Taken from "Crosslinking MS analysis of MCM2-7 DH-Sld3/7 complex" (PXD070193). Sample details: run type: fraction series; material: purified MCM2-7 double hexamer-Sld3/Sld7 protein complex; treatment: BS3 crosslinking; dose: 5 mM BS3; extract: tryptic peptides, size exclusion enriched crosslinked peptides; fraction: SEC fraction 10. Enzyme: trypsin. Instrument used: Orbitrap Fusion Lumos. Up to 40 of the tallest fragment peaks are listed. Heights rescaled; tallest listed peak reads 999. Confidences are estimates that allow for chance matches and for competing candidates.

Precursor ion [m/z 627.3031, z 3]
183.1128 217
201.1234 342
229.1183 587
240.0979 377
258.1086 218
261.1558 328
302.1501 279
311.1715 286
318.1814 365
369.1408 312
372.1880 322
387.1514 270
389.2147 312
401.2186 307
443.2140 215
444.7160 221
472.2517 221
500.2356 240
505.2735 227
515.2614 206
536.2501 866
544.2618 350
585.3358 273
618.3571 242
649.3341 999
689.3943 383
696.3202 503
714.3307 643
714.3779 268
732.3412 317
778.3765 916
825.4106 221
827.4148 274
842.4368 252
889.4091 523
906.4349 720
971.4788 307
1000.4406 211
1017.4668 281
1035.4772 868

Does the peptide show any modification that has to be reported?
Yes, the peptide is modified: oxidation on M13.

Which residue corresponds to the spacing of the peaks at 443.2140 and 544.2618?
It works out to 101.0478, which fits threonine (T) (residue mass 101.0477).

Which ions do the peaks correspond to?
m/z 261.1558: y2
m/z 389.2147: y3
m/z 536.2501: y4
m/z 649.3341: y5
m/z 778.3765: y6
m/z 906.4349: y7
m/z 1035.4772: y8
m/z 229.1183: b2
m/z 443.2140: b4
m/z 544.2618: b5
m/z 732.3412: b7
m/z 372.1880: y3-NH3
m/z 472.2517: y4-CH4SO
m/z 585.3358: y5-CH4SO
m/z 714.3779: y6-CH4SO
m/z 842.4368: y7-CH4SO
m/z 889.4091: y7-NH3
m/z 444.7160: y7-H2O++
m/z 971.4788: y8-CH4SO
m/z 1017.4668: y8-H2O
m/z 714.3307: b7-H2O
m/z 827.4148: b8-H2O
m/z 201.1234: a2
m/z 240.0979: int(EQ-H2O)
m/z 258.1086: int(EQ)
m/z 369.1408: int(EQE-H2O)
m/z 387.1514: int(EQE)
m/z 500.2356: int(IEQE)

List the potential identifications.
LDVDTSTIEQELM[+15.9949]QNK
Confidence: confident
Other possibilities: none in contention

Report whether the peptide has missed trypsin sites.
No missed sites.

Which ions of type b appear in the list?
b2, b4, b5 and b7.

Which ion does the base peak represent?
That peak, m/z 649.3341, is y5: the last 5 residues (LMQNK), charge 1+.